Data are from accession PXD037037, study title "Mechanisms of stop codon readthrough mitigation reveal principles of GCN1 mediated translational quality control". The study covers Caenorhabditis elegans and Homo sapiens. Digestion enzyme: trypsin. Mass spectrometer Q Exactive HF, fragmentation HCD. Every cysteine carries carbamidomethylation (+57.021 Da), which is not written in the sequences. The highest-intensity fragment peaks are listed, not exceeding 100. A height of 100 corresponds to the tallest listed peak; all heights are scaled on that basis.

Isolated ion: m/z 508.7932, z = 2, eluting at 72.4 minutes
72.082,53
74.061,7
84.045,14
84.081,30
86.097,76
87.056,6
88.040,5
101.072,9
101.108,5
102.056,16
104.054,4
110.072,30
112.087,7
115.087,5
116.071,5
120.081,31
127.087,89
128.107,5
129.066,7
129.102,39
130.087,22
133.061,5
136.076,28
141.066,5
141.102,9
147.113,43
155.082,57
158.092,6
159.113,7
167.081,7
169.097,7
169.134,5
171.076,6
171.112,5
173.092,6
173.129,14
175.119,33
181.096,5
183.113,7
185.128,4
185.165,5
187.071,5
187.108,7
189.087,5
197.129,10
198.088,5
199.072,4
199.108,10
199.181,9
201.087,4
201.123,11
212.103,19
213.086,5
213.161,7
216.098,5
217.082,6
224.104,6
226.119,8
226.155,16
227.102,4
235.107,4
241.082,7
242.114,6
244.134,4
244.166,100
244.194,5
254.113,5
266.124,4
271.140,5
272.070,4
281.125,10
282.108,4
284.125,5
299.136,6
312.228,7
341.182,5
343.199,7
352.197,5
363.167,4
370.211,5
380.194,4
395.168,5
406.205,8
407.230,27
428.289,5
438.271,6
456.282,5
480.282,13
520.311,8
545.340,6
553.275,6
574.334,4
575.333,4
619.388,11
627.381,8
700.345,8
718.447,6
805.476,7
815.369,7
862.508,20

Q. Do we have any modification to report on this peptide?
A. No.

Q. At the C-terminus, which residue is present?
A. Residue: lysine (K).

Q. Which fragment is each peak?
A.
| m/z | ion |
|---|---|
| 147.113 | y1 +K |
| 244.166 | y2 +P |
| 407.230 | y3 +Y |
| 520.311 | y4 +L |
| 619.388 | y5 +V |
| 718.447 | y6 +V |
| 805.476 | y7 +S |
| 862.508 | y8 +G |
| 480.282 | y9++ +P |
| 155.082 | b2 +GP |
| 212.103 | b3 +G |
| 299.136 | b4 +S |
| 129.102 | y1-H2O |
| 130.087 | y1-NH3 |
| 226.155 | y2-H2O |
| 281.125 | b4-H2O |
| 380.194 | b5-H2O |
| 127.087 | a2 |
| 271.140 | a4 |
| 159.113 | int. SV-CO |
| 169.097 | int. SV-H2O |
| 185.165 | int. VL-CO |
| 187.108 | int. SV |
| 213.161 | int. VL |
| 224.104 | int. PGS-H2O |
| 242.114 | int. PGS |
| 312.228 | int. VVL |
| 341.182 | int. PGSV |
| 343.199 | int. GSVV |
| 72.082 | immonium V |
| 84.081 | immonium K-NH3 |
| 86.097 | immonium L/I |
| 101.108 | immonium K |
| 136.076 | immonium Y |

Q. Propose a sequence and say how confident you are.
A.
1) GPGSVVLYPK - very strong